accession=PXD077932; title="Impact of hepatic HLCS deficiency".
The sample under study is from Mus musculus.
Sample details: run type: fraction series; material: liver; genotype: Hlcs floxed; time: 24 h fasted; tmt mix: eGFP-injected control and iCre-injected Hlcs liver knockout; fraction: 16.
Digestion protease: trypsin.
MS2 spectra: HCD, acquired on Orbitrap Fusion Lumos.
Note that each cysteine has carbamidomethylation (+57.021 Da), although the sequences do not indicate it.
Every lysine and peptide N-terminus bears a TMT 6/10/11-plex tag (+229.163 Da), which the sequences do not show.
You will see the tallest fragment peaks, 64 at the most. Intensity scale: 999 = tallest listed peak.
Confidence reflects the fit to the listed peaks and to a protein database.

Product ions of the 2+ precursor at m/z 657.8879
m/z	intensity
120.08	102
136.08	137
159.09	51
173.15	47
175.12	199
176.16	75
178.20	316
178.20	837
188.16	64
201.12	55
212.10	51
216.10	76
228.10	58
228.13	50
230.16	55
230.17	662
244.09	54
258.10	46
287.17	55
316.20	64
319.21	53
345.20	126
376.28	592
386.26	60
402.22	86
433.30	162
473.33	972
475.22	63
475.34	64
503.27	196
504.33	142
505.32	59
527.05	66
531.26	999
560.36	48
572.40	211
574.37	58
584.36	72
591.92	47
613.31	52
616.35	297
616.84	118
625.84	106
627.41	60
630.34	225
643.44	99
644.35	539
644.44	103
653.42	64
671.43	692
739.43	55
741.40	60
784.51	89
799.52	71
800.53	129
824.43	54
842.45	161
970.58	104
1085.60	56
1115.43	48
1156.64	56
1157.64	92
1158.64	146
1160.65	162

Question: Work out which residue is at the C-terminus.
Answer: Lysine, i.e. K.

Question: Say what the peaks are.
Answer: y1 at 376.28, y2 at 473.33, y3 at 574.37, y4 at 671.43, y5 at 784.51, y7 at 970.58, b1 at 345.20, b2 at 402.22, b3 at 531.26, b4 at 644.35, b5 at 741.40, b6 at 842.45, y4-18 at 653.42, b6-18 at 824.43, a3 at 503.27, a4 at 616.35, cleaved tag at 230.17

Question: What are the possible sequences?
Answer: DGEIPTPK
Estimated probability: 0.99

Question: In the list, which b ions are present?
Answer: b1, b2, b3, b4, b5 and b6.

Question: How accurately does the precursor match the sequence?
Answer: The theoretical value, m/z 657.8871, yields a relative error of +1.2 ppm.

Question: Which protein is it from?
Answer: Inositol 1,4,5-trisphosphate-gated calcium channel ITPR2 (Itpr2, Q9Z329), residues 334 to 341.